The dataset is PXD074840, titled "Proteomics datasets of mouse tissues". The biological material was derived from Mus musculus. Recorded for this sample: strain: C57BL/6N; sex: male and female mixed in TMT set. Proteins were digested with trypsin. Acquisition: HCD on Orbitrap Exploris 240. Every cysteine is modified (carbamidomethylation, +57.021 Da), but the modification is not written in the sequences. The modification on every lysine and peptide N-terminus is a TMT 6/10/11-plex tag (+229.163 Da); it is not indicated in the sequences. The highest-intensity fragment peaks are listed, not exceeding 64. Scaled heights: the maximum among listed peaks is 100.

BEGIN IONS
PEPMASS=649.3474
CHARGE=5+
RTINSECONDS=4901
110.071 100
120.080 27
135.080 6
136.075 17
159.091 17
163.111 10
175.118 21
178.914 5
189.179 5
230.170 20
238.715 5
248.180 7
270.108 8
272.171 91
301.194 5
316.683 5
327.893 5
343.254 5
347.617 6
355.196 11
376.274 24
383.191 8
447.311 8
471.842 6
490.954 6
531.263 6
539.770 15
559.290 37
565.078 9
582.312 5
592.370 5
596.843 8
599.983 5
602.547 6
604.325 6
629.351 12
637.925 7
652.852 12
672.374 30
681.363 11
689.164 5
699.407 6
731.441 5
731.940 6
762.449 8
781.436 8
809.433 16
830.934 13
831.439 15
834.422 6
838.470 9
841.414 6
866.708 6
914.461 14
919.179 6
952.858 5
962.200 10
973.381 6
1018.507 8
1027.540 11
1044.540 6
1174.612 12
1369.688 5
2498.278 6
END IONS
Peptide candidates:
1) EAELHPGDLLGLGEHFLFMYKDPR | strong
Theoretical neutral mass: 3241.7000 Da
Mass error: +0.2 ppm
Explained intensity: 57%
Bond coverage: 10 of 23
Protein: Ras-interacting protein 1 (Rasip1, Q3U0S6)
Protein positions: 462-485
Organism: Mus musculus
Neutral mass: 3241.701 Da
Stretches of unproven order: E1-E3, P6-D8, L12-E14, F16-D22
Marked peaks: y1+ +R 175.118, y2+ +P 272.171, b3+ +EAE 559.290, b4+ +L 672.374, b5+ +H 809.433, b8++ +PGD 539.770, b10++ +LL 652.852, b11++ +G 681.363, b14++ +LGE 830.934, b15+++ +H 599.983, a5+ 781.436, int. PGD 270.108, int. PGDL 383.191, imm H 110.071, imm F 120.080, imm Y 136.075, tag ion 230.170, b14++ isotope 831.439